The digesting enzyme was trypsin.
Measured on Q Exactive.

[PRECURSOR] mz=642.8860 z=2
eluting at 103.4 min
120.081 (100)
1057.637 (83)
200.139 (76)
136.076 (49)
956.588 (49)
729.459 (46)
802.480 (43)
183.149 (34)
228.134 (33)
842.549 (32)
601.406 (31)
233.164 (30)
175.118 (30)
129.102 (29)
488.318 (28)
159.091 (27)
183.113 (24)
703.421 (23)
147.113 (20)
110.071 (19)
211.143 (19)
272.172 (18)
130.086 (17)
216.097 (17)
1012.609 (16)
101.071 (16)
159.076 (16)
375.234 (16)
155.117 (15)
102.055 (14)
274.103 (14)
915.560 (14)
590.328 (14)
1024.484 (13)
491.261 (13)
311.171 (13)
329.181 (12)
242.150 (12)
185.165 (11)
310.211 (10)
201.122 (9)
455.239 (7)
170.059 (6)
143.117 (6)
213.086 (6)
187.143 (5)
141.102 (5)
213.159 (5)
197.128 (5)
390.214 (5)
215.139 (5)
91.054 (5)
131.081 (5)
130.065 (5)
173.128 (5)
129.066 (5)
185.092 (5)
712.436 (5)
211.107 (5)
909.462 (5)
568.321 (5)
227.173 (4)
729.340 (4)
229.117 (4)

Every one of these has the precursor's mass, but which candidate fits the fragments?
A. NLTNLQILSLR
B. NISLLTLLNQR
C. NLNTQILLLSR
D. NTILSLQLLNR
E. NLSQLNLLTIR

It is A, NLTNLQILSLR. For the b and y ions, the match counts are 10 for A, 3 for B, 7 for C, 4 for D and 5 for E.

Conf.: 0.99
Matched peaks:
- 1057.637: y9+
- 200.139: a2+
- 956.588: y8+
- 729.459: y6+
- 228.134: b2+
- 842.549: y7+
- 601.406: y5+
- 175.118: y1+
- 488.318: y4+
- 101.071: Q immonium
- 375.234: y3+
- 311.171: b3-H2O+
- 329.181: b3+
- 712.436: y6-NH3+
- 211.107: b2-NH3+